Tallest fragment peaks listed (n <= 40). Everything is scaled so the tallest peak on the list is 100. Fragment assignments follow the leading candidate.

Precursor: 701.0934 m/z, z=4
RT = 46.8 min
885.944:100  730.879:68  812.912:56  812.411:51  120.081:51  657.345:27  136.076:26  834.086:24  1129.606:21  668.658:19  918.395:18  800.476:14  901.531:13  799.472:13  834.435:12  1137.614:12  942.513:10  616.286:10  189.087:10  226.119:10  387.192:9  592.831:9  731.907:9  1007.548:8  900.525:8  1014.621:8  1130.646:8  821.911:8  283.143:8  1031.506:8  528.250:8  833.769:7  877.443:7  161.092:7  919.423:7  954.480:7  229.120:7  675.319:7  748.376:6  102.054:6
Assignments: 102.054: immonium E, 120.081: immonium F, 136.076: immonium Y, 161.092: a2, 189.087: b2, 226.119: int PQ, 229.120: int EV, 592.831: y10 2+, 657.345: y11 2+, 730.879: y12 2+, 812.411: y13 2+, 812.912: y13 2+ isotope, 885.944: y14 2+, 918.395: b8
Rank 1: TSNPQFNEIFYFEVTRSSSYTRK [90%]
Mods: none; Molecular formula: C126H185N33O40; Monoisotopic mass: 2800.3457 Da; Precursor mass error: -0.4 ppm; Explained intensity: 62%; Bond coverage: 7 of 22; Species: Homo sapiens; Observed mass: 2800.344 Da; Residues the ladder does not order: T1-S2, N3-E8, V14-K23

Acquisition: organism=Homo sapiens. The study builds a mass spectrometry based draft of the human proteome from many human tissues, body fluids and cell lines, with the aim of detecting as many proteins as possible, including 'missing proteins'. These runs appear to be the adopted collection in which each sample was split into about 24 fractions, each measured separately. Proteolysis: trypsin. Which fragmentation method? HCD.